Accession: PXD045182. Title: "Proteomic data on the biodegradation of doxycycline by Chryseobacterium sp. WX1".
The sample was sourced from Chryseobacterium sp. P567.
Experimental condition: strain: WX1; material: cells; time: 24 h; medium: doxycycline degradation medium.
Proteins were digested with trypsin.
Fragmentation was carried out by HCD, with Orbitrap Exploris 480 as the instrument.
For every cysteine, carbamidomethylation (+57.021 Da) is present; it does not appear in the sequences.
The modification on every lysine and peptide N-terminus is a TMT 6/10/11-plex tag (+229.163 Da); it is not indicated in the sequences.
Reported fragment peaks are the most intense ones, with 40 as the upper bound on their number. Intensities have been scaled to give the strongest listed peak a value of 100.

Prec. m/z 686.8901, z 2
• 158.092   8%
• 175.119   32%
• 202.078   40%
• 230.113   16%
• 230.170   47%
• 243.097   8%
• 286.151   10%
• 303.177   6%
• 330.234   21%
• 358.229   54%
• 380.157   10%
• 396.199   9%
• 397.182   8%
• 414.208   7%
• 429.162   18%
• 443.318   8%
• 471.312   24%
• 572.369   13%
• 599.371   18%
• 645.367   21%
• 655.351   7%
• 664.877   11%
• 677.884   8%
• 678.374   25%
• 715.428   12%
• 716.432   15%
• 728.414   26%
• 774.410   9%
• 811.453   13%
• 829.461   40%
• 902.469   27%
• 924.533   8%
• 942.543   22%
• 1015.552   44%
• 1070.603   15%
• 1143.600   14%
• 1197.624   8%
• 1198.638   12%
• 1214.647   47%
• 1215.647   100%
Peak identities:
  175.119 y1
  303.177 y2
  645.367 y5
  774.410 y6
  902.469 y7
  1015.552 y8
  358.229 b1
  471.312 b2
  599.371 b3
  728.414 b4
  829.461 b5
  942.543 b6
  1070.603 b7
  158.092 y1-17
  286.151 y2-17
  414.208 y3-17
  811.453 b5-18
  924.533 b6-18
  330.234 a1
  443.318 a2
  677.884 prec-18^2
  678.374 prec-17^2
  230.170 whole tag
Putative peptide: QIQETIQQR
Chance of being right: 99%
Competing matches: none in contention
Modified residues: only the fixed ones | Elemental formula: C55[13C]4H102N17[15N]O19 | Monoisotopic mass: 1371.7673 Da | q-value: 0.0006 | Precursor neutral mass: 1371.766 Da | Order not shown by the fragments: none